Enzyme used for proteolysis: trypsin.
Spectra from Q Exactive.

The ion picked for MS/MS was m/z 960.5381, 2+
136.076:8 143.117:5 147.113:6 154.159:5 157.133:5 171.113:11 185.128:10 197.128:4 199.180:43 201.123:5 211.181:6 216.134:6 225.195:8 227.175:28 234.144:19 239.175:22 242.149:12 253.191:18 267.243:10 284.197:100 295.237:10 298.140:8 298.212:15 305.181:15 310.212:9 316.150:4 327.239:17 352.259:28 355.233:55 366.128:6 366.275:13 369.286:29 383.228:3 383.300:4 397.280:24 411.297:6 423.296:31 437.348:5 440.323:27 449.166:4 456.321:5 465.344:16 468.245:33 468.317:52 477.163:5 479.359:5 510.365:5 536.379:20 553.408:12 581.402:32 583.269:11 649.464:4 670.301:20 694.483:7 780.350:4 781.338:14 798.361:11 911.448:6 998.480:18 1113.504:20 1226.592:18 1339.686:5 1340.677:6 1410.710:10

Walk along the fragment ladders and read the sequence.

Precursor m/z = 960.5381, charge = 2+, neutral mass = 1919.062 Da.

From a start of water plus a proton (19.018), the y ions read from the C-terminal end:
y1 147.113: +128.095 = K
y2 234.144: +87.031 = S
y3 305.181: +71.037 = A
y4 468.245: +163.064 = Y
y5 583.269: +115.024 = D
y6 670.301: +87.032 = S
y7 798.361: +128.060 = Q
y8 911.448: +113.087 = L/I
y9 998.480: +87.032 = S
y10 1113.504: +115.024 = D
y11 1226.592: +113.088 = L/I
y13 1410.710: +184.118 = perhaps A + L/I (order unknown)
Step from the final y ion to the whole peptide (MH+): 509.36 = residues not identified by this step

Take a proton (1.007) as the start and read the b series from the N-terminus:
b2 227.175: +226.168 = a mass that would fit L/I + L/I
b3 284.197: +57.022 = G
b4 397.280: +113.083 = L/I
b5 510.365: +113.085 = L/I
b6 581.402: +71.037 = A
b7 694.483: +113.081 = L/I

Putting the steps together: <226.168>GLLALLDSLQSDYASK. This is not a full sequence. Mass does not tell L from I, so L stands for either.

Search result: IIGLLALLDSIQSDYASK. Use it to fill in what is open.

The gap of 226.168 is II, calculated 226.168.
The peptide's calculated mass is 1919.062 Da.

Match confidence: confident
Fragment ions: 136.076 immonium Y, 143.117 int(IG-CO), 147.113 y1, 157.133 int(LA-CO), 171.113 int(IG), 185.128 int(LA), 199.180 a2, 201.123 int(SI), 216.134 y2-H2O, 227.175 b2, 234.144 y2, 242.149 int(IQ), 284.197 b3, 298.140 int(LDS-H2O), 298.212 int(LLA), 305.181 y3, 316.150 int(LDS), 355.233 int(GLLA), 366.128 int(SDY), 369.286 a4, 397.280 b4, 411.297 int(LLAL), 468.245 y4, 510.365 b5, 553.408 a6, 581.402 b6, 583.269 y5, 670.301 y6, 694.483 b7, 780.350 y7-H2O, 781.338 y7-NH3, 798.361 y7, 911.448 y8, 998.480 y9, 1113.504 y10, 1226.592 y11, 1410.710 y13